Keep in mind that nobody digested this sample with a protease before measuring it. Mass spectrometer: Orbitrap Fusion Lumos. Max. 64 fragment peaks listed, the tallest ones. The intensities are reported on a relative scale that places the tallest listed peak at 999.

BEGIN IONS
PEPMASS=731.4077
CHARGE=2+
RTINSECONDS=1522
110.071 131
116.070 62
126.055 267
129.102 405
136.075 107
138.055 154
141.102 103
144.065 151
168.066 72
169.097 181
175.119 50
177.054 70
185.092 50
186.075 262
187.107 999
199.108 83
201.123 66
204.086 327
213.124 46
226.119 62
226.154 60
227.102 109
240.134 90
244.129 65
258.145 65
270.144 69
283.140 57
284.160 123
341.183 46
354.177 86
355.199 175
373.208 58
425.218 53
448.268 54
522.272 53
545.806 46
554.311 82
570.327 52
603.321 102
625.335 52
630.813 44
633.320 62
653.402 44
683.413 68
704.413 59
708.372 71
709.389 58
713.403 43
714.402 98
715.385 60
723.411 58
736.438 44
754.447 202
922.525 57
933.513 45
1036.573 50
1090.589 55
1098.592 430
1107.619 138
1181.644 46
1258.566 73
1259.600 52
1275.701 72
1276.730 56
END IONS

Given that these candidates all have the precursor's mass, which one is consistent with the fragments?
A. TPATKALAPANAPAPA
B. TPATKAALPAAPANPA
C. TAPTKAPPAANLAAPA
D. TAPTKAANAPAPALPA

A - TPATKALAPANAPAPA. Match counts for b and y ions: 14 for A, 9 for B, 5 for C and 4 for D.

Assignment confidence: 0.99
Assigned peaks: 187.107 = y2; 258.145 = y3; 355.199 = y4; 708.372 = y8; 199.108 = b2; 270.144 = b3; 570.327 = b6; 683.413 = b7; 754.447 = b8; 922.525 = b10; 1036.573 = b11; 1107.619 = b12; 554.311 = b12++; 1275.701 = b14; 169.097 = y2-H2O; 240.134 = y3-H2O; 736.438 = b8-H2O; 1090.589 = b12-NH3; 545.806 = b12-NH3++; 283.140 = PAN internal; 354.177 = APAN internal